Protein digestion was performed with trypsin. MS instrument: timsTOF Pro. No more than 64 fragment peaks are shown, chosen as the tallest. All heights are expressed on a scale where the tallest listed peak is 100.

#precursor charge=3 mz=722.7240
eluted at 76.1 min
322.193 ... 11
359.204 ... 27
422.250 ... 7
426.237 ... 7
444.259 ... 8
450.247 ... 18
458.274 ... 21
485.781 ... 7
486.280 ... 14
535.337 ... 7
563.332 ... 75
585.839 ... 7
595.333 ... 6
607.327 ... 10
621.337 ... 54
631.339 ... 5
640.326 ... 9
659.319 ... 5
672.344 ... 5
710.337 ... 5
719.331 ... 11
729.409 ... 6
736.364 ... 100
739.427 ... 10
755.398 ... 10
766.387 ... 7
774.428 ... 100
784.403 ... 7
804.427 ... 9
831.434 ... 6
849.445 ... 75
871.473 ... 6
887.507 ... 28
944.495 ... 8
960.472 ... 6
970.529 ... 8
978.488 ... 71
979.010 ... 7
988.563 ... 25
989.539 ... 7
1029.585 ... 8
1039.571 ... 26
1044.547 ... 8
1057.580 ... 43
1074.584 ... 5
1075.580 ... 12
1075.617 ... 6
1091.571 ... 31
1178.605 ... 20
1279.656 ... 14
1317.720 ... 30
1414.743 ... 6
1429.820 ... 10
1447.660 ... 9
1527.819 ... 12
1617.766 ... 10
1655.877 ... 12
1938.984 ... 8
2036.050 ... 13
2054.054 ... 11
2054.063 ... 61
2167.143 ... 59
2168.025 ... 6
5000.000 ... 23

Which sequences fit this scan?
IHAQLPNITSLELDYVSPR
Confidence: high

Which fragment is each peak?
y3 = 359.20, y4 = 458.27, y5 = 621.34, y6 = 736.36, y7 = 849.45, y8 = 978.49, y9 = 1091.57, y10 = 1178.61, y11 = 1279.66, y11^2 = 640.33, b3 = 322.19, b4 = 450.25, b5 = 563.33, b7 = 774.43, b8 = 887.51, b8^2 = 444.26, b9 = 988.56, b10 = 1075.58, b12 = 1317.72, y6-NH3 = 719.33, y7-H2O = 831.43, y8-H2O = 960.47, y18-NH3 = 2036.05, b9-H2O^2 = 485.78, b10-H2O = 1057.58, b11-H2O^2 = 585.84, b14-H2O = 1527.82, a4 = 422.25, a5 = 535.34, internal PNIT = 426.24

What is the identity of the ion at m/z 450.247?
The peak at m/z 450.247 is b4: the first 4 residues (IHAQ), charge 1+.

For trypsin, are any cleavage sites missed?
None were missed.